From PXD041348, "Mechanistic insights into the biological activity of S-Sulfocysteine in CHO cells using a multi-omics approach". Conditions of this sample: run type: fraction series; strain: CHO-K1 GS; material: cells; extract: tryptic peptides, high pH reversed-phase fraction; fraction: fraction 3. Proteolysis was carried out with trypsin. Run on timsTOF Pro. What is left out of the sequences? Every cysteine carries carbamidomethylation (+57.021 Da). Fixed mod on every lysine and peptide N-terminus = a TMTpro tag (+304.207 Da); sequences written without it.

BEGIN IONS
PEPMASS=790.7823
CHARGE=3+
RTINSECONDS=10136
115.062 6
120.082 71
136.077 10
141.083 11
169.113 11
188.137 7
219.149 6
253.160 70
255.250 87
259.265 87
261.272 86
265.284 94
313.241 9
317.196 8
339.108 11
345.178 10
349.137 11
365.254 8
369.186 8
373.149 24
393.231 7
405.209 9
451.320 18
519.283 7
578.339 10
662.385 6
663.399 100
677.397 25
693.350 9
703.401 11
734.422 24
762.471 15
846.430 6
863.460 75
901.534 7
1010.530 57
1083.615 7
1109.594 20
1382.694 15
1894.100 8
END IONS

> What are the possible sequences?
1. CLVGEFVSDALLVPDK (0.99)

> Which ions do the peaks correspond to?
{"imm. F": 120.082, "y1": 451.320, "y3": 663.399, "b3": 677.397, "b4": 734.422, "y4": 762.471, "b5": 863.460, "b6": 1010.530, "b7": 1109.594, "b10": 1382.694}